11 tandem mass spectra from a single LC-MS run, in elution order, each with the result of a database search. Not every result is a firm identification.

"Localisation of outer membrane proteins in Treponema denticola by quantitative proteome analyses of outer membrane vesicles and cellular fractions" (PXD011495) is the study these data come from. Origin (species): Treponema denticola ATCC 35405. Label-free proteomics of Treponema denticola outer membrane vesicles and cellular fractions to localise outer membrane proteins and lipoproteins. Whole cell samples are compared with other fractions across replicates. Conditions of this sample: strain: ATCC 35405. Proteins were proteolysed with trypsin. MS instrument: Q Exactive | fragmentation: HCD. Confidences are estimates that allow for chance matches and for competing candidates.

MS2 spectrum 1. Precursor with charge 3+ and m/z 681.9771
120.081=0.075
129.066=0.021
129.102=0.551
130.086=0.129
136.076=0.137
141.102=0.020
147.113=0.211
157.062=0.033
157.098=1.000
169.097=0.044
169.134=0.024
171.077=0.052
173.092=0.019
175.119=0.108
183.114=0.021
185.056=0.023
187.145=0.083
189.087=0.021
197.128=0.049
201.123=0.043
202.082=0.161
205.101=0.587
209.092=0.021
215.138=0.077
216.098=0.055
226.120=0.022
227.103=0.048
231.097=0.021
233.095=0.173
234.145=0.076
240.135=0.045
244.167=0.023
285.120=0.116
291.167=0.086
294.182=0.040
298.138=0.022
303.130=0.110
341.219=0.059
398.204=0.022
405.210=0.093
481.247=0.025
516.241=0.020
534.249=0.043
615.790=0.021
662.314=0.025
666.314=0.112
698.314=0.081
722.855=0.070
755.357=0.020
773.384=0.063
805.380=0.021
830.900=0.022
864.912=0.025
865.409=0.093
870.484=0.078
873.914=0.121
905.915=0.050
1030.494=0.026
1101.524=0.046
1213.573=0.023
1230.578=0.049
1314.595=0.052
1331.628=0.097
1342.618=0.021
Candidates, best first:
- TMSNTLTEAM[+15.9949]REQENGSK isolated at M+1	firm
Matched intensity: 50%
Bond coverage: 9 of 17
Species: Treponema denticola
Interpreted peaks: y1-H2O at 129.102 | y1-NH3 at 130.086 | y1 at 147.113 | a2 at 205.101 | b2 at 233.095 | y2 at 234.145 | internal SNT-H2O at 285.120 | y3 at 291.167 | internal SNT at 303.130 | y4 at 405.210 | y5-H2O at 516.241 | y5 at 534.249 | y6 at 662.314 | y12-CH4SO(2+) at 666.314 | y12(2+) at 698.314 | y14-CH4SO(2+) at 773.384 | y14(2+) at 805.380 | y16-CH4SO(2+) at 873.914 | y16(2+) at 905.915 | y9-CH4SO at 1030.494 | y10-CH4SO at 1101.524 | y11-CH4SO at 1230.578 | y12-CH4SO at 1331.628

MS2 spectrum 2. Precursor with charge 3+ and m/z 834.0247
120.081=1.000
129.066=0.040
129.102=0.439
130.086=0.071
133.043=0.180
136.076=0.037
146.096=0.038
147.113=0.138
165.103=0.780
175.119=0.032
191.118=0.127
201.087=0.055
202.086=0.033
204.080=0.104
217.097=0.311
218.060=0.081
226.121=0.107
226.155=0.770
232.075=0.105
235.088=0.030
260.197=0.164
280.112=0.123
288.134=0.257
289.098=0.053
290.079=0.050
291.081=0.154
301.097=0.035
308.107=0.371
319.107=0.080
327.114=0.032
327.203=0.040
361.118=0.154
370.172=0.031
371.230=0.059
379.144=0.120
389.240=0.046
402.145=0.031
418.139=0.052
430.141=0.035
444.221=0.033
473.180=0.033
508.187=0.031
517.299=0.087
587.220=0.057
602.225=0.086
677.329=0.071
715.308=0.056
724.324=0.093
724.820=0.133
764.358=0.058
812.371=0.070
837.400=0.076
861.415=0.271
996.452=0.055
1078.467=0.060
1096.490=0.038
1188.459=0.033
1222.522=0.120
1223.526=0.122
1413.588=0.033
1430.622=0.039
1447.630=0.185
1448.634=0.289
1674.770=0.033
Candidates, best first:
- FC[+57.0215]AEC[+57.0215]GTPKPQGSGC[+57.0215]PSC[+57.0215]GAELK isolated at M+2	fair
- FC[+57.0215]AEC[+57.0215]GTPKPQ[+0.9840]GSGC[+57.0215]PSC[+57.0215]GAELK isolated at M+1	speculative
Deamidation and a 13C precursor both add about 1 Da.
Species: Treponema denticola
Interpreted peaks, assuming the first: imm. F at 120.081 | y1-H2O at 129.102 | y1-NH3 at 130.086 | imm. C(cam) at 133.043 | y1 at 147.113 | y2 at 260.197 | a2 at 280.112 | internal C[+57.0215]GA at 289.098 | internal C[+57.0215]GT-H2O at 301.097 | b2 at 308.107 | internal C[+57.0215]GT at 319.107 | internal TPK at 327.203 | internal C[+57.0215]AE at 361.118 | internal PQGS at 370.172 | y3-H2O at 371.230 | b3 at 379.144 | y3 at 389.240 | internal SGC[+57.0215]P at 402.145 | internal AEC[+57.0215]G at 418.139 | internal PSC[+57.0215]GA at 473.180 | b4 at 508.187 | y5 at 517.299 | internal PSC[+57.0215]GAE at 602.225 | y6 at 677.329 | y14-H2O(2+) at 715.308 | y14(2+) at 724.324 | y14(2+)+i at 724.820 | y7 at 764.358 | y8 at 861.415 | y10 at 1078.467 | y12 at 1222.522 | y12+i at 1223.526 | y14 at 1447.630 | y14+i at 1448.634

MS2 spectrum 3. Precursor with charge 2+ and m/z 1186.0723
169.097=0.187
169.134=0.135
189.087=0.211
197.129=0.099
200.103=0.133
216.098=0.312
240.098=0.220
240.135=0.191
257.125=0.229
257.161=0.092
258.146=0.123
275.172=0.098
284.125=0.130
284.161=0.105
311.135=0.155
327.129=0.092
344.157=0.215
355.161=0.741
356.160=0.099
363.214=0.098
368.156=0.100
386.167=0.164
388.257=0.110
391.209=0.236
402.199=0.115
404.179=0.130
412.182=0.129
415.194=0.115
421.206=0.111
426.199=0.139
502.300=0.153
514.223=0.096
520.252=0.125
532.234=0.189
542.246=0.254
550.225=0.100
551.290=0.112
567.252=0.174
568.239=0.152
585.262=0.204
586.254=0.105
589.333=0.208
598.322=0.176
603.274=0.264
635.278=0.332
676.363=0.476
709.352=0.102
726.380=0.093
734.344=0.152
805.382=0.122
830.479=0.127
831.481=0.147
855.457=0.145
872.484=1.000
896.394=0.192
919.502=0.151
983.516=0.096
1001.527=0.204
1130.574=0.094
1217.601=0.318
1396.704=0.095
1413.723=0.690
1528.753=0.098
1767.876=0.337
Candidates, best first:
- TSSQQAPAADPVSEEPVSSNLQK isolated at M+1	firm
Matched intensity: 71%
Bond coverage: 15 of 22
Species: Treponema denticola
Interpreted peaks: internal AP at 169.097 | internal PV-CO at 169.134 | b2 at 189.087 | internal PV at 197.129 | internal QA at 200.103 | internal SQ at 216.098 | internal APA at 240.135 | internal QQ at 257.125 | y2-H2O at 257.161 | y2-NH3 at 258.146 | y2 at 275.172 | internal ADP at 284.125 | internal PVS at 284.161 | internal SQQ at 344.157 | internal PAAD at 355.161 | b4-H2O at 386.167 | y3 at 388.257 | internal SSNL at 402.199 | b4 at 404.179 | internal SQQA at 415.194 | y4 at 502.300 | b5-H2O at 514.223 | b5 at 532.234 | internal PVSEE at 542.246 | b6-H2O at 585.262 | y5 at 589.333 | internal PVSSNL at 598.322 | b6 at 603.274 | y6 at 676.363 | y8-NH3 at 855.457 | y8 at 872.484 | y9-H2O at 983.516 | y9 at 1001.527 | y10 at 1130.574 | y11 at 1217.601 | y13-NH3 at 1396.704 | y13 at 1413.723 | y14 at 1528.753 | y17 at 1767.876

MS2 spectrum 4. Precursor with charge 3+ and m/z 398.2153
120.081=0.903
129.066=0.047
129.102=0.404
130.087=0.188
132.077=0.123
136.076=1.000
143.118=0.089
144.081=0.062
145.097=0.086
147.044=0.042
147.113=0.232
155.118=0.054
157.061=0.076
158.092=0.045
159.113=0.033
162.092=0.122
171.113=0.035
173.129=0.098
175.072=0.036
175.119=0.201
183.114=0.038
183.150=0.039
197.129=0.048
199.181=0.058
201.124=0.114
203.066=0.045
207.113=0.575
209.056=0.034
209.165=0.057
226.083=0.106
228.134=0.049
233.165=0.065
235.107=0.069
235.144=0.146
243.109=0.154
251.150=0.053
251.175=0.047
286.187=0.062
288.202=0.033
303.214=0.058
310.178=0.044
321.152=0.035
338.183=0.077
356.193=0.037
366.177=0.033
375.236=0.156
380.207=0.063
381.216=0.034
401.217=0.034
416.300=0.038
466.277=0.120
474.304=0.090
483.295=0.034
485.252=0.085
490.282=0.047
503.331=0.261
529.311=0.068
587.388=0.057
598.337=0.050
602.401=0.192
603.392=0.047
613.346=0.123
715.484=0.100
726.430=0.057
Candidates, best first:
- YVSDLFYRK isolated at M+2	good
Matched intensity: 43%
Bond coverage: 5 of 8
Species: Treponema denticola
Interpreted peaks: imm. F at 120.081 | y1-H2O at 129.102 | y1-NH3 at 130.087 | imm. Y at 136.076 | y1 at 147.113 | a2 at 235.144 | y2-NH3 at 286.187 | y2 at 303.214 | y3 at 466.277 | y4 at 613.346 | y5 at 726.430

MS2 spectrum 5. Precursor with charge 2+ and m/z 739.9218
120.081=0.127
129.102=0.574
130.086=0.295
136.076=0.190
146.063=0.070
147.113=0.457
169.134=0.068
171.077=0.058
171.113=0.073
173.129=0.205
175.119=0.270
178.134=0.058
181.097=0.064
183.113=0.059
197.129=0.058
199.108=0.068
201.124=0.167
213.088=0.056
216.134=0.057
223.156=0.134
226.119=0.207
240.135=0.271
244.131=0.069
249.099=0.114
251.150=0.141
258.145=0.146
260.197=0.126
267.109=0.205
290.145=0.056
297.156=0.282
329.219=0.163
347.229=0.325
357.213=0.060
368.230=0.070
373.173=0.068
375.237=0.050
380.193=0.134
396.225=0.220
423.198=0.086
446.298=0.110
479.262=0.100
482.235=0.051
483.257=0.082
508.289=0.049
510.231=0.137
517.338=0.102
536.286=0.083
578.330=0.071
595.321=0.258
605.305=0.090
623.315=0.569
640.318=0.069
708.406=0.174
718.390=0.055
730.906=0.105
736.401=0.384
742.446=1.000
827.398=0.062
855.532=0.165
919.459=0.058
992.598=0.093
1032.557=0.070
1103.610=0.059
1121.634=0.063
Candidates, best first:
- LSGVEHIPQAVSLK isolated at M+1	firm
Matched intensity: 80%
Bond coverage: 11 of 13
Species: Treponema denticola
Interpreted peaks: y1-H2O at 129.102 | y1-NH3 at 130.086 | y1 at 147.113 | internal AV at 171.113 | a2 at 173.129 | b2-H2O at 183.113 | b2 at 201.124 | internal HI-CO at 223.156 | internal PQ at 226.119 | b3-H2O at 240.135 | internal SGV at 244.131 | internal EH-H2O at 249.099 | internal HI at 251.150 | b3 at 258.145 | y2 at 260.197 | internal EH at 267.109 | internal PQA at 297.156 | y3-H2O at 329.219 | y3 at 347.229 | b4 at 357.213 | internal SGVE at 373.173 | internal EHI at 380.193 | internal PQAV at 396.225 | internal GVEH at 423.198 | y4 at 446.298 | internal VEHI at 479.262 | internal PQAVS at 483.257 | y5 at 517.338 | a6 at 595.321 | b6-H2O at 605.305 | b6 at 623.315 | a7 at 708.406 | b7-H2O at 718.390 | prec-NH3(2+) at 730.906 | b7 at 736.401 | y7 at 742.446 | y8 at 855.532 | y9 at 992.598 | b10 at 1032.557 | y10 at 1121.634

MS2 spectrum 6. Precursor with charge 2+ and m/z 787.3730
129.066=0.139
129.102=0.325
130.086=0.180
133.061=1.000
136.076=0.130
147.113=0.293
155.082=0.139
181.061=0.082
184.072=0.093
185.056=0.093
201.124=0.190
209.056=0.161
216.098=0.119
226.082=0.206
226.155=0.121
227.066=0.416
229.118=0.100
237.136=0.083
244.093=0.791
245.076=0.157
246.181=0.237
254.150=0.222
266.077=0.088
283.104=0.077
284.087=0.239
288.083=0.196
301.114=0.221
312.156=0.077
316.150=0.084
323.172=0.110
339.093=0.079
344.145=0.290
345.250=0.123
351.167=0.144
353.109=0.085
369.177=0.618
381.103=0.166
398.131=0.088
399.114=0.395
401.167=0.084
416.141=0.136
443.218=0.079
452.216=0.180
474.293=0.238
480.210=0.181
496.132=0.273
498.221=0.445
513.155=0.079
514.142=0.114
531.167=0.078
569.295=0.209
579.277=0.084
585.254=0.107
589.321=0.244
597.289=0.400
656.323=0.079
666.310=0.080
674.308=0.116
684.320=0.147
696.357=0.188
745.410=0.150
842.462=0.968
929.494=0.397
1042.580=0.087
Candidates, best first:
- DQGDDLSPGVDEVVK isolated at M+1	firm
Matched intensity: 68%
Bond coverage: 12 of 14
Species: Treponema denticola
Interpreted peaks: y1-H2O at 129.102 | y1-NH3 at 130.086 | y1 at 147.113 | internal PG at 155.082 | internal LS at 201.124 | a2 at 216.098 | b2-H2O at 226.082 | b2-NH3 at 227.066 | internal DL at 229.118 | b2 at 244.093 | internal DE at 245.076 | y2 at 246.181 | internal PGV at 254.150 | b3-H2O at 283.104 | b3-NH3 at 284.087 | internal GDD at 288.083 | b3 at 301.114 | internal DLS at 316.150 | internal DDL at 344.145 | y3 at 345.250 | internal PGVD at 369.177 | b4-H2O at 398.131 | b4-NH3 at 399.114 | internal GDDL at 401.167 | b4 at 416.141 | y4 at 474.293 | internal PGVDE at 498.221 | b5-H2O at 513.155 | b5-NH3 at 514.142 | b5 at 531.167 | y5 at 589.321 | internal PGVDEV at 597.289 | y13-H2O(2+) at 656.323 | y7 at 745.410 | y8 at 842.462 | y9 at 929.494 | y10 at 1042.580

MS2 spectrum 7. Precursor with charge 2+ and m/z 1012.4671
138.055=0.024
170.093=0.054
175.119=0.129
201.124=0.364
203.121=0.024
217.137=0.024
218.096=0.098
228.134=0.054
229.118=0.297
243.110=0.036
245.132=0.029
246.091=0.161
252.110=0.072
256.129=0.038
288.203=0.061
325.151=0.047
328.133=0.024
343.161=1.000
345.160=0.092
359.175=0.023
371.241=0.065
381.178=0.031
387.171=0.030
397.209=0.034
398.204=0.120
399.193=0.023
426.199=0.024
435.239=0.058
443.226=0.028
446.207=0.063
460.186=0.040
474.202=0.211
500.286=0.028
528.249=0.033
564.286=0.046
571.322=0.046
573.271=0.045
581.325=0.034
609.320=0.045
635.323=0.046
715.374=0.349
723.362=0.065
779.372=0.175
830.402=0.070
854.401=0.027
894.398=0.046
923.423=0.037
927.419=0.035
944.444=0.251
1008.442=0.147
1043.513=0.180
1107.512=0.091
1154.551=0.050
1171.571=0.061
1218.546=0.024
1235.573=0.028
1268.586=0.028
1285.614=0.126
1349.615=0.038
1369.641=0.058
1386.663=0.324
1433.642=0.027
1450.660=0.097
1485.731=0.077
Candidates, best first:
- DINMVTNQVNDGSAEM[+15.9949]LR isolated at M+1	firm
Matched intensity: 84%
Bond coverage: 15 of 17
Interpreted peaks: y1 at 175.119 | a2 at 201.124 | internal NM-CO at 218.096 | internal IN at 228.134 | b2 at 229.118 | internal NQ at 243.110 | internal NM at 246.091 | y2 at 288.203 | b3-H2O at 325.151 | b3 at 343.161 | internal NMV at 345.160 | internal INM at 359.175 | y3-CH4SO at 371.241 | y3 at 435.239 | internal VTNQ at 443.226 | a4 at 446.207 | b4 at 474.202 | y4-CH4SO at 500.286 | y4 at 564.286 | y5-CH4SO at 571.322 | b5 at 573.271 | y5 at 635.323 | y7-CH4SO at 715.374 | y7 at 779.372 | y8-CH4SO at 830.402 | y8 at 894.398 | y9-CH4SO at 944.444 | y9 at 1008.442 | y10-CH4SO at 1043.513 | y10 at 1107.512 | y11-CH4SO at 1171.571 | y11-NH3 at 1218.546 | y11 at 1235.573 | y12-CH4SO at 1285.614 | y12 at 1349.615 | y13-CH4SO at 1386.663 | y13-NH3 at 1433.642 | y13 at 1450.660 | y14-CH4SO at 1485.731

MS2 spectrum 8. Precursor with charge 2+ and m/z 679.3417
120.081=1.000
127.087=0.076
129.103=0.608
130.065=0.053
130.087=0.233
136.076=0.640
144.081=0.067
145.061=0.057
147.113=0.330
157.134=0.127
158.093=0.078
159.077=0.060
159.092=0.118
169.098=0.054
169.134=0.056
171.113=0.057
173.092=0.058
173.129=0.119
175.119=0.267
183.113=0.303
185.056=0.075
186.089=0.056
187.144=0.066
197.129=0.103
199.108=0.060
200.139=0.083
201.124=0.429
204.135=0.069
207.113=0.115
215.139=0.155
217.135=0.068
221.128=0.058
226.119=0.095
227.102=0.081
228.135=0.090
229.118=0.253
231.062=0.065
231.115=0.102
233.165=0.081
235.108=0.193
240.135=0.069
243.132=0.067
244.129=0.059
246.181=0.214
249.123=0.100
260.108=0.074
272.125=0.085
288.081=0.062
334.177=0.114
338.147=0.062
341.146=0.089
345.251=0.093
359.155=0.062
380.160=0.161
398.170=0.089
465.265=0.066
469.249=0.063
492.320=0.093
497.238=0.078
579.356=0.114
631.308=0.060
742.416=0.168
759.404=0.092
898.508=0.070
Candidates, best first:
- LDDDGVYSFVVK isolated at M+1	firm
Matched intensity: 58%
Bond coverage: 8 of 11
Species: Treponema denticola
Interpreted peaks: imm. F at 120.081 | y1-H2O at 129.103 | y1-NH3 at 130.087 | imm. Y at 136.076 | y1 at 147.113 | a2 at 201.124 | internal SF-CO at 207.113 | b2 at 229.118 | internal DD at 231.062 | internal SF at 235.108 | y2 at 246.181 | internal DGV at 272.125 | internal SFV at 334.177 | y3 at 345.251 | internal YSF-H2O at 380.160 | internal YSF at 398.170 | y4 at 492.320 | internal VYSF at 497.238 | y5 at 579.356 | y6 at 742.416 | y8 at 898.508

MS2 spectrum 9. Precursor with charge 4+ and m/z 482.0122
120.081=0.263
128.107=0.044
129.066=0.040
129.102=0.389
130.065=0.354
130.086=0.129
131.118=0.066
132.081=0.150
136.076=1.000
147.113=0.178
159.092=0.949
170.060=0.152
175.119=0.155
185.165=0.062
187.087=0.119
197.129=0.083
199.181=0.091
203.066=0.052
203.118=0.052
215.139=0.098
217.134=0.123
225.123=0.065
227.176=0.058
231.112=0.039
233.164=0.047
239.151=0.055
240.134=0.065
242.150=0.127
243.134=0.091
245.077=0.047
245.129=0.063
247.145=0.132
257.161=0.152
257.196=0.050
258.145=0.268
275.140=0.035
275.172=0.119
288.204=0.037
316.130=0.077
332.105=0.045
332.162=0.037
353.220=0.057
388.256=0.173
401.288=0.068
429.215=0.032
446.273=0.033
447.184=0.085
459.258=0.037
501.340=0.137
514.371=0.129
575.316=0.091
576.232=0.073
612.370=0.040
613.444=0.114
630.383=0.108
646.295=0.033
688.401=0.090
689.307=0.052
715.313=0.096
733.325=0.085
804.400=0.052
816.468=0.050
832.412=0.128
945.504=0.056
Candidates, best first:
- KKPFSDELYWEILQK isolated at M+1	firm
Matched intensity: 64%
Bond coverage: 8 of 14
Species: Treponema denticola
Interpreted peaks: imm. F at 120.081 | b2(2+) at 129.102 | y1-NH3 at 130.086 | imm. Y at 136.076 | y1 at 147.113 | imm. W at 159.092 | internal IL-CO at 199.181 | internal SD at 203.066 | internal EL-CO at 215.139 | internal PF-CO at 217.134 | internal EL-H2O at 225.123 | internal IL at 227.176 | internal LQ at 242.150 | internal EL at 243.134 | internal DE at 245.077 | internal PF at 245.129 | y2-H2O at 257.161 | b2 at 257.196 | y2-NH3 at 258.145 | y2 at 275.172 | internal WE at 316.130 | internal PFS at 332.162 | y3 at 388.256 | internal WEI at 429.215 | y4 at 501.340 | internal PFSDE at 576.232 | y5-H2O at 612.370 | y5 at 630.383 | y6 at 816.468 | b8 at 945.504

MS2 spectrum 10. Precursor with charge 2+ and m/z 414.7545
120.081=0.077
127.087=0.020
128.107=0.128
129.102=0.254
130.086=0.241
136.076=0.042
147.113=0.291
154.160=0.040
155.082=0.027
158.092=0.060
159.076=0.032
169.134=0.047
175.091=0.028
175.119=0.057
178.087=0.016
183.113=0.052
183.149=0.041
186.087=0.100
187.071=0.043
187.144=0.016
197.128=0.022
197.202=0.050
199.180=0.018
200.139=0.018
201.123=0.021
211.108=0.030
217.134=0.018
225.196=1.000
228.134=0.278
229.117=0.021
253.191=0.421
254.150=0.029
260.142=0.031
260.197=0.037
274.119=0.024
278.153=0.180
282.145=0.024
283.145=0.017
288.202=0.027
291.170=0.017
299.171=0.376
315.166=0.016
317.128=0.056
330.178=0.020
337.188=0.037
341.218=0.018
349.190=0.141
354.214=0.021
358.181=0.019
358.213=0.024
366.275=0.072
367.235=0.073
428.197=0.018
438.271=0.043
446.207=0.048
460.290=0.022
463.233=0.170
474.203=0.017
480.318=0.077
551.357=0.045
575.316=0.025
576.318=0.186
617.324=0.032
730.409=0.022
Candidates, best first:
- [+26.0157]-LLINAMK	good
Matched intensity: 74%
Bond coverage: 5 of 6
Species: Treponema denticola
Interpreted peaks: y1-H2O at 129.102 | y1-NH3 at 130.086 | y1 at 147.113 | internal NA-CO at 158.092 | internal NA at 186.087 | internal IN-CO at 200.139 | a2 at 225.196 | internal IN at 228.134 | b2 at 253.191 | y2-H2O at 260.142 | y2 at 278.153 | internal INA at 299.171 | internal NAM at 317.128 | internal LIN at 341.218 | y3 at 349.190 | b3 at 366.275 | y4-NH3 at 446.207 | y4 at 463.233 | b4 at 480.318 | b5 at 551.357 | y5 at 576.318

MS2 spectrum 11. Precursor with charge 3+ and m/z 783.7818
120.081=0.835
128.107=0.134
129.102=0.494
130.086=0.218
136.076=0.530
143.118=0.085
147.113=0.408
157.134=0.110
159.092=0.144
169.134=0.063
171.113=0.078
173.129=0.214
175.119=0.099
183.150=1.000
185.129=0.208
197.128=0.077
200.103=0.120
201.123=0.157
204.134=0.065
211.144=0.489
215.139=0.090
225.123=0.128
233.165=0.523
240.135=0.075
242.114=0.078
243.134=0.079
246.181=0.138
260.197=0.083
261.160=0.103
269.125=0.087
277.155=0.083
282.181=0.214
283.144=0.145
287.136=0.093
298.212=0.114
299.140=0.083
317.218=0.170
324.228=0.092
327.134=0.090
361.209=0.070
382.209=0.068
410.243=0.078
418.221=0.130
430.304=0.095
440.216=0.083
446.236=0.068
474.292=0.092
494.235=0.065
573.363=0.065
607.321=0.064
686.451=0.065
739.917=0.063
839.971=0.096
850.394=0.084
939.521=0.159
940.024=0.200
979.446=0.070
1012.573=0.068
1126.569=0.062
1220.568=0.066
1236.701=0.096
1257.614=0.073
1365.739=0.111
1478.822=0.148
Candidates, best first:
- FIPIAQSILETAYRDSILGIK isolated at M+1	firm
Matched intensity: 48%
Bond coverage: 10 of 20
Species: Treponema denticola
Interpreted peaks: imm. F at 120.081 | y1-H2O at 129.102 | y1-NH3 at 130.086 | imm. Y at 136.076 | y1 at 147.113 | a2 at 233.165 | y2 at 260.197 | b2 at 261.160 | internal AQS-H2O at 269.125 | internal PIA at 282.181 | internal AQS at 287.136 | y3 at 317.218 | internal IPI at 324.228 | internal PIAQ at 410.243 | y4 at 430.304 | y13(2+) at 739.917 | y15(2+) at 839.971 | y17(2+) at 939.521 | y17(2+)+i at 940.024 | y11 at 1236.701 | y12 at 1365.739 | y13 at 1478.822